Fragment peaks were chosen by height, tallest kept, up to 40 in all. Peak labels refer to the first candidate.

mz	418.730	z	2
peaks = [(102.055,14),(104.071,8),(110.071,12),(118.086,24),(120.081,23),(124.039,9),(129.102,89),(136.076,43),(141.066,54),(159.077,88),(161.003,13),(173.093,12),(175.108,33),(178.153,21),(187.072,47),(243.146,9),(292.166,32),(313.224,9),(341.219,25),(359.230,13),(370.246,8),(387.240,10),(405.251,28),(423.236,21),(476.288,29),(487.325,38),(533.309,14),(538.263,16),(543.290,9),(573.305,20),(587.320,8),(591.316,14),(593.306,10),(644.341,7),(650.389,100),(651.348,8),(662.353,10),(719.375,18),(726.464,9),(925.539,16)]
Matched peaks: y1 = 118.086 | y2 = 175.108 | y4 = 359.230 | y5 = 487.325 | y6 = 650.389 | b2 = 187.072 | b5 = 591.316 | b6 = 662.353 | b7 = 719.375 | y4-H2O = 341.219 | b5-H2O = 573.305 | b6-H2O = 644.341 | a2 = 159.077 | internal YK = 292.166 | internal KLA = 313.224 | internal KLAG = 370.246 | internal YKL = 405.251 | internal YKLA = 476.288 | Imm-E = 102.055 | Imm-Y = 136.076
Assignment: GEYKLAGV
ID confidence: 0.99
Close rivals: -
Elemental formula: C38H61N9O12; Share of listed intensity explained: 62%; Cleavages seen: 6 of 7; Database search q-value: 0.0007; From protein: Testis-expressed protein 30 (TEX30, Q5JUR7); Stretches of unproven order: G1-E2

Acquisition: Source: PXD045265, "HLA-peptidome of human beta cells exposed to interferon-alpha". Sample origin: Homo sapiens. Sample conditions: strain: ECN90 beta-cell line; material: pancreatic beta cells; treatment: interferon-alpha; fraction: odd HPLC fractions pool. No digest: the peptides were measured without adding a protease. Recorded on Q Exactive HF.